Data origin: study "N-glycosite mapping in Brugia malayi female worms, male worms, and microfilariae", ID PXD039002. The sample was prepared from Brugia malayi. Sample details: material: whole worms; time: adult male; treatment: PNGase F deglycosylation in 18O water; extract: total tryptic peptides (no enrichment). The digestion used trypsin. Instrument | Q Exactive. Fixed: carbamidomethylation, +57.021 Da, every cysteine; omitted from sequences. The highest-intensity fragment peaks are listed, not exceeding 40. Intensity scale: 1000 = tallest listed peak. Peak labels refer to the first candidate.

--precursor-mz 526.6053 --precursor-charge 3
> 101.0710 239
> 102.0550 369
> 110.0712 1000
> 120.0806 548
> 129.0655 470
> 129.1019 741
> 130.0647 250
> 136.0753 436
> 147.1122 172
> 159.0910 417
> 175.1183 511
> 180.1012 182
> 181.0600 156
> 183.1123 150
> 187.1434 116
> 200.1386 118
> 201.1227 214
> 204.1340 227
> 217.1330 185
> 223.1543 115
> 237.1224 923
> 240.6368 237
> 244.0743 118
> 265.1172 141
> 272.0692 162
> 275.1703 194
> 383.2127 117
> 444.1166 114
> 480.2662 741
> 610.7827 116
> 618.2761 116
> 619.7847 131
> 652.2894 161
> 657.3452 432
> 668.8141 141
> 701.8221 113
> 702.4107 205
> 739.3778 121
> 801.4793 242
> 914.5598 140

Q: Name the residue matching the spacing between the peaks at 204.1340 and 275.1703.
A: The peaks are 71.0363 apart, matching alanine (A) with residue mass 71.0371.

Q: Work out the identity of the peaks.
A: 110.0712 = imm H | 129.1019 = y(1)-H2O+ | 136.0753 = imm Y | 147.1122 = y(1)+ | 204.1340 = y(2)+ | 237.1224 = a(2)+ | 265.1172 = b(2)+ | 275.1703 = y(3)+ | 657.3452 = y(12)++ | 702.4107 = y(7)+ | 801.4793 = y(8)+ | 914.5598 = y(9)+

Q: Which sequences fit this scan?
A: TYDM(+15.99)HIVSLNIAGK (99%)